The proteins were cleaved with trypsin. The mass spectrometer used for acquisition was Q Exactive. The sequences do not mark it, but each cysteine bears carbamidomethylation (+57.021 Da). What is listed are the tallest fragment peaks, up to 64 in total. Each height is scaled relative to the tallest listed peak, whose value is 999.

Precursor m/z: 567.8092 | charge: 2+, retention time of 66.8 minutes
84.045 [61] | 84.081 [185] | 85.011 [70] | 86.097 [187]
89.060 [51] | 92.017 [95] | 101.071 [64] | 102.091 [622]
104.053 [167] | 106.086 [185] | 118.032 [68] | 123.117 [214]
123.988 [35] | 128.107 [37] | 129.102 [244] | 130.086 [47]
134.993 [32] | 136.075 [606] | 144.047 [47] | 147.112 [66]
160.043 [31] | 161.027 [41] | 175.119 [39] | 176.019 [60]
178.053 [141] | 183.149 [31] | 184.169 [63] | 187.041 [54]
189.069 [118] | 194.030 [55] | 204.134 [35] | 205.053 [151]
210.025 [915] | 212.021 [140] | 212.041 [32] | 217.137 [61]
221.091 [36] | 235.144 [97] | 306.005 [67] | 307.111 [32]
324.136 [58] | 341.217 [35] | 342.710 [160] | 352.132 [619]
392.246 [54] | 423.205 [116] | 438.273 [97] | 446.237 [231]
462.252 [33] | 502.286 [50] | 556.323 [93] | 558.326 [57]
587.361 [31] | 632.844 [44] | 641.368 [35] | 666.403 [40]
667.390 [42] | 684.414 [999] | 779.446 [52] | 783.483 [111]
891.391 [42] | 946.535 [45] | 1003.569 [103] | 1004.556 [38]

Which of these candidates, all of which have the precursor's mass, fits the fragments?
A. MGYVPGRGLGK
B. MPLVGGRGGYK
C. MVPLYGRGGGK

A (MGYVPGRGLGK).

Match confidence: secure
Peak assignments:
84.081: imm(K-NH3)
86.097: imm(L/I)
104.053: imm(M)
129.102: y1-H2O
130.086: y1-NH3
136.075: imm(Y)
147.112: y1
189.069: b2
204.134: y2
221.091: int GY
324.136: a3
342.710: y7^2
352.132: b3
392.246: y8^2
502.286: y10^2
587.361: y6
667.390: y7-NH3
684.414: y7
783.483: y8
1003.569: y10